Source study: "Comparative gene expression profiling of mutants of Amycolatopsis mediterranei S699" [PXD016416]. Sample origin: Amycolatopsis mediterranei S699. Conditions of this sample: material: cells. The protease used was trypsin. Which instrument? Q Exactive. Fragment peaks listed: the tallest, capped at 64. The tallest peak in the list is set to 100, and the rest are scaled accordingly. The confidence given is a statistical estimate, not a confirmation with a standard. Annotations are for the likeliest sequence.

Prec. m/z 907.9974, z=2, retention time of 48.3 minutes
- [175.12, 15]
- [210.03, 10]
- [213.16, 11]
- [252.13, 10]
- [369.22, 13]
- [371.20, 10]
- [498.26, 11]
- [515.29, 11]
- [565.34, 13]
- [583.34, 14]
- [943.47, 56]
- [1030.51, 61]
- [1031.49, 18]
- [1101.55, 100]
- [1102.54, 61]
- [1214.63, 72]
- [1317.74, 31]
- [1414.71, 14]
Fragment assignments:
  175.12 y1
  515.29 y5
  943.47 y9
  1030.51 y10
  1101.55 y11
  1214.63 y12
  213.16 b2
  498.26 y5-NH3
  583.34 b6-H2O
Ranking: {"VLSTSLIASGANWGPSVR": 0.90}
Molecular formula: C80H131N23O25
Monoisotopic mass: 1813.9686 Da
Error: +6.4 ppm
Share of listed intensity explained: 66%
Bonds covered: 7 of 17
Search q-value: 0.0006
Observed mass: 1813.980 Da
Residues whose order the peaks leave open: V1-L2, S3-L6, G10-W13, G14-V17